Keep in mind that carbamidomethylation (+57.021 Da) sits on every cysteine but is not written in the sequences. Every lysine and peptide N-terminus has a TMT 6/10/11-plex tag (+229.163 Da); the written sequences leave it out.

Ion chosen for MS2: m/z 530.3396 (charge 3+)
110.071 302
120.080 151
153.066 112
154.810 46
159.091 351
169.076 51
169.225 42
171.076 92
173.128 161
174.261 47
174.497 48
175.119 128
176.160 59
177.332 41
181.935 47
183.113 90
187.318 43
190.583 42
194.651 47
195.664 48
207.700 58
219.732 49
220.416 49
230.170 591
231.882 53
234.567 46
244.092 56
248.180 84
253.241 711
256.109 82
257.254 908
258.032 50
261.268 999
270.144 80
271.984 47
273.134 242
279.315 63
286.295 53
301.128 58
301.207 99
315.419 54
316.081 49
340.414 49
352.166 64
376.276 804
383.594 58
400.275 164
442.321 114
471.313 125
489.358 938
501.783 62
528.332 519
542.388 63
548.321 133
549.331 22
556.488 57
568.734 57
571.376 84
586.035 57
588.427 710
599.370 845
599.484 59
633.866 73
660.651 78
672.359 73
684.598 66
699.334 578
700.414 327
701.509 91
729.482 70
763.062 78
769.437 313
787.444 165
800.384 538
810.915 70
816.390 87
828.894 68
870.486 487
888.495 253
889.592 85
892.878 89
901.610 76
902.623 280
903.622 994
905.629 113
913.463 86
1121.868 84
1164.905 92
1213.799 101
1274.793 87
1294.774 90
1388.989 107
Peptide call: AVAGATSTLVLK
Estimated confidence: very high
Formula: C66[13C]8H131N15[15N]2O20
Precursor error: +0.3 ppm
Cleavages seen: 11 of 11
Organism: Mytilus galloprovincialis
Precursor neutral mass: 1587.997 Da
Peak labels: y1 +K 376.276 | y2 +L 489.358 | y3 +V 588.427 | y4 +L 701.509 | y6 +ST 889.592 | b1 +A 301.207 | b2 +V 400.275 | b3 +A 471.313 | b4 +G 528.332 | b5 +A 599.370 | b6 +T 700.414 | b7 +S 787.444 | b8 +T 888.495 | b7-18 769.437 | b8-18 870.486 | a5 571.376 | tag ion 230.170

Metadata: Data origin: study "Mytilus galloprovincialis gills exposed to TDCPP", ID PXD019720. Sample from Mytilus galloprovincialis. Recorded for this sample: run type: fraction series; material: gills; mixed conditions: control, solvent control (acetone) and TDCPP 10 µg/L at 7 and 28 days; extract: high pH reversed-phase peptide fraction; fraction: fraction 7. Enzyme used for proteolysis: trypsin. Mass spectrometer: LTQ Orbitrap Elite.